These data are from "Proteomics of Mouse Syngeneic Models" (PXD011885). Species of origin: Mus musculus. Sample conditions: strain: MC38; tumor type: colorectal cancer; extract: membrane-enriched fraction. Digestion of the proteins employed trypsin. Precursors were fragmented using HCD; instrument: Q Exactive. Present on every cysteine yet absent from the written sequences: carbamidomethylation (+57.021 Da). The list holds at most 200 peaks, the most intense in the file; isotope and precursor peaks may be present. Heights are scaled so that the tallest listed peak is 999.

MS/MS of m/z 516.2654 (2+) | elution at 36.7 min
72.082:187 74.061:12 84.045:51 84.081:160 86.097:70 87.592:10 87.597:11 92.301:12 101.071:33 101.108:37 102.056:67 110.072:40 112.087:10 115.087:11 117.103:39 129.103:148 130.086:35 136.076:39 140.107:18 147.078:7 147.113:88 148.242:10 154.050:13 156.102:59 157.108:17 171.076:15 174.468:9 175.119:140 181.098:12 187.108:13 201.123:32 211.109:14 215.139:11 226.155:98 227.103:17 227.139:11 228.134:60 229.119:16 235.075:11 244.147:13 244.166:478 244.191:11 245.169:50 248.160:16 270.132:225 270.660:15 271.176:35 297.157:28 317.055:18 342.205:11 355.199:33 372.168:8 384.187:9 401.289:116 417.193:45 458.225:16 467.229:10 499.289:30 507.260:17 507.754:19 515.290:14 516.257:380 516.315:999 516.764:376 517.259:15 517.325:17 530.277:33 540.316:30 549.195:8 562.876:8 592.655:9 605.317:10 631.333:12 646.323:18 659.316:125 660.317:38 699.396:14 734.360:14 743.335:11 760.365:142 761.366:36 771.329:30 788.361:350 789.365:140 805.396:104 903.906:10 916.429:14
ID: RMEIEEPK
ID confidence: high, 99%
Chemical formula: C43H74N12O15S | Mass error: +4.4 ppm | Backbone bonds with an ion: 5 of 7 | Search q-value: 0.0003 | Protein: GTP-binding protein 4 (Gtpbp4, Q99ME9) | Location: 387-394 | Protein's organism: Mus musculus | Measured neutral mass: 1030.516 Da | Residues whose order the peaks leave open: R1-E3
Interpreted peaks: 84.045 is immonium E-H2O; 84.081 is immonium K-NH3; 86.097 is immonium L/I; 101.108 is immonium K; 102.056 is immonium E; 112.087 is immonium R-NH3; 129.103 is y1-H2O; 130.086 is y1-NH3; 147.113 is y1; 226.155 is y2-H2O; 227.139 is y2-NH3; 244.166 is y2; 245.169 is y2 iso1; 355.199 is y3-H2O; 417.193 is b3; 507.260 is prec-H2O²⁺; 507.754 is prec-NH3²⁺; 530.277 is b4; 659.316 is b5; 660.317 is b5 iso1; 760.365 is a6; 761.366 is a6 iso1; 771.329 is b6-NH3; 788.361 is b6; 789.365 is b6 iso1